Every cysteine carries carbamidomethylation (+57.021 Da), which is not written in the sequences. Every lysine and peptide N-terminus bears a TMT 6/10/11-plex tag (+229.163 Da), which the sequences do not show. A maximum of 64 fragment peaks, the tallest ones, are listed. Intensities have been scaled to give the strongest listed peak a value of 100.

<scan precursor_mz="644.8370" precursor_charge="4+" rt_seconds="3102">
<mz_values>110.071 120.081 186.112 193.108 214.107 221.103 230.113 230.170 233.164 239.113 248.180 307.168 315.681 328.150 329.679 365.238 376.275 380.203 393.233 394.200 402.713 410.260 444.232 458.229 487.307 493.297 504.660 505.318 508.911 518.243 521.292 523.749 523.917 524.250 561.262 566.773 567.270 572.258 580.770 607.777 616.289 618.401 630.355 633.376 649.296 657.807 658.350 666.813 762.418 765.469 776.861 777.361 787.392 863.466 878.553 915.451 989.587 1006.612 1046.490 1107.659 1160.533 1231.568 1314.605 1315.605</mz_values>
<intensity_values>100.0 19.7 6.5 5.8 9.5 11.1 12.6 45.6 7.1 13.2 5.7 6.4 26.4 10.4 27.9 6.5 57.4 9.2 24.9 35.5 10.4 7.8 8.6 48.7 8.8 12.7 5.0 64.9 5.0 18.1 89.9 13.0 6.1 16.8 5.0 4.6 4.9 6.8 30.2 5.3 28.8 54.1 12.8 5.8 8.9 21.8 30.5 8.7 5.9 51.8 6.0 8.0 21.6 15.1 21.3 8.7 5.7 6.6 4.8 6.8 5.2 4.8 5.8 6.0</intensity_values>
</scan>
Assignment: YQHEQMNATHTQLFLEK
Probability correct: 99%
Mods: only the fixed ones; Theoretical neutral mass: 2575.3259 Da; Share of listed intensity explained: 83%; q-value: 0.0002; Protein match: Thyroid receptor-interacting protein 11 (TRIP11, Q15643); Species: Homo sapiens; Order not shown by the fragments: none
Peak labels:
110.071: imm H
120.081: imm F
221.103: internal TH-H2O
230.113: internal TQ
230.170: intact tag
239.113: internal TH
329.679: b3++
365.238: a1+
376.275: y1+
393.233: b1+
394.200: b4++
458.229: b5++
487.307: y2-H2O+
493.297: a2+
505.318: y2+
521.292: b2+
523.749: b6++
524.250: b11+++
572.258: b7-NH3++
580.770: b7++
607.777: b8-NH3++
616.289: b8++
618.401: y3+
630.355: a3+
657.807: b9-H2O++
658.350: b3+
666.813: b9++
765.469: y4+
776.861: b11-H2O++
777.361: b11-H2O++ isotope
787.392: b4+
878.553: y5+
915.451: b5+
989.587: y6-NH3+
1006.612: y6+
1046.490: b6+
1107.659: y7+
1160.533: b7+
1231.568: b8+
1314.605: b9-H2O+
1315.605: b9-H2O+ isotope

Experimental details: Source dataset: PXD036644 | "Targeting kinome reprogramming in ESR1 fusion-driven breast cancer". Species listed for the study: Homo sapiens and Mus musculus. Experimental condition: material: patient-derived xenograft tumor; clinical group: ER-positive breast cancer; fraction: 04. Protease: trypsin. Mass spectrometer LTQ Orbitrap, fragmentation HCD.